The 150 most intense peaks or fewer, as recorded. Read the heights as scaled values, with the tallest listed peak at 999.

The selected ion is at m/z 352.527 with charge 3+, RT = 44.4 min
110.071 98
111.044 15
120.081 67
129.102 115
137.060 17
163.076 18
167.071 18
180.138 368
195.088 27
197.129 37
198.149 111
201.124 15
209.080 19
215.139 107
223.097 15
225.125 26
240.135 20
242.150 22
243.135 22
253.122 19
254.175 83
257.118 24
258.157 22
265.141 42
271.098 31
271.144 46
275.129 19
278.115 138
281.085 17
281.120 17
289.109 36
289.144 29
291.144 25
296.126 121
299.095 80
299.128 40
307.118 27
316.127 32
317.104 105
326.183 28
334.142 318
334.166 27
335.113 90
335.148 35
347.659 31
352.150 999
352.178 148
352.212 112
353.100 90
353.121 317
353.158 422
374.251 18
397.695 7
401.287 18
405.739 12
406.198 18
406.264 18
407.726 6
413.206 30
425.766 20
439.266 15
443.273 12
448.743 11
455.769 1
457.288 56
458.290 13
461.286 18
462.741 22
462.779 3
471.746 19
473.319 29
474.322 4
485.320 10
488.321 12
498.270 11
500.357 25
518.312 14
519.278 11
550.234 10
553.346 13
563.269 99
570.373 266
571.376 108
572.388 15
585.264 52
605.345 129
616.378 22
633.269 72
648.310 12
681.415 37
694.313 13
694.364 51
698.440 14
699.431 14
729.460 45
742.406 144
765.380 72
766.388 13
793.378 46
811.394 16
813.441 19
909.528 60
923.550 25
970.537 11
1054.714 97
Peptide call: IEAHSRMVI (prob. 99%)
Calculated monoisotopic mass: 1054.5593 Da; Matched intensity: 10%; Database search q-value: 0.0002; From protein: Dihydropyrimidinase-related protein 2 (DPYSL2, Q16555); Protein's organism: Homo sapiens; Precursor neutral mass: 1054.559 Da; Order taken from the database: none
Annotation: 110.071 -> Imm-H; 215.139 -> a2; 225.125 -> b2-H2O; 243.135 -> b2; 413.206 -> b7^2+; 462.741 -> b8^2+; 471.746 -> y8^2+; 518.312 -> y4; 605.345 -> y5; 694.364 -> b6; 742.406 -> y6; 813.441 -> y7

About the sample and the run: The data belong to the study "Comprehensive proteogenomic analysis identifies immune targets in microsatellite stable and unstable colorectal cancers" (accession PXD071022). Species: Homo sapiens. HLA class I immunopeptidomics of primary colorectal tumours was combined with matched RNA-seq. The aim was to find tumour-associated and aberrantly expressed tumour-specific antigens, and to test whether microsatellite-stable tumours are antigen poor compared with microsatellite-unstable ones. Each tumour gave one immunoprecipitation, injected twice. Recorded for this sample: material: primary tumor tissue (large intestine); clinical group: mucinous adenocarcinoma; extract: HLA class I peptides (W6/32 immunoprecipitation). The experiment did not involve protease digestion of the sample. Mass spectrometer used: Orbitrap Ascend.